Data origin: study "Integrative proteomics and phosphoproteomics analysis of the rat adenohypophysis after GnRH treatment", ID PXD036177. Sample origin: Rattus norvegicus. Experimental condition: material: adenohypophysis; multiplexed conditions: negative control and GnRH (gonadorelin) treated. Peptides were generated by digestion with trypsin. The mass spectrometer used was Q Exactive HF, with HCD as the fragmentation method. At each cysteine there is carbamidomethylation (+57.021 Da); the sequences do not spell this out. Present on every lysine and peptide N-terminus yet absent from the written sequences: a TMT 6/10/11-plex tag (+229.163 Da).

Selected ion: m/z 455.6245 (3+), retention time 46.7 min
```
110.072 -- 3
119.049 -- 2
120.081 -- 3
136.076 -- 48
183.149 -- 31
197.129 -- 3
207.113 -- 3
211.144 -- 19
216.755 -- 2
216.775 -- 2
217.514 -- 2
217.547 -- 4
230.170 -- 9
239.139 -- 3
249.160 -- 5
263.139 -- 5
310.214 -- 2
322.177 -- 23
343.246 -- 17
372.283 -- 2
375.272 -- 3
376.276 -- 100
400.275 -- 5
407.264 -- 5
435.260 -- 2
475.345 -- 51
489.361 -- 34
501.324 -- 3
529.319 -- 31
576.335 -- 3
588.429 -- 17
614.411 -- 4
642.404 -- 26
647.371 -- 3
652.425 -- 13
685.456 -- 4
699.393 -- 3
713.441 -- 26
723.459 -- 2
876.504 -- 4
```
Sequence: GIELAYLK (0.85) or ADLIAYLK (0.10)
More than one peptide fits the precursor and some of the fragments.
Elemental formula: C59[13C]8H111N11[15N]2O16; Monoisotopic mass: 1363.8481 Da; Mass error: +2.6 ppm; From protein: Deoxyguanosine kinase (Dguok, D3ZDE4); Observed mass: 1363.852 Da; Order taken from the database: G1-I2
Assignments for the leading candidate:
imm. Y	136.076
intact tag	230.170
a2	372.283
y1	376.276
b2	400.275
y2	489.361
a3	501.324
b3	529.319
a4	614.411
b4	642.404
y3	652.425
b5	713.441
y4	723.459
b6	876.504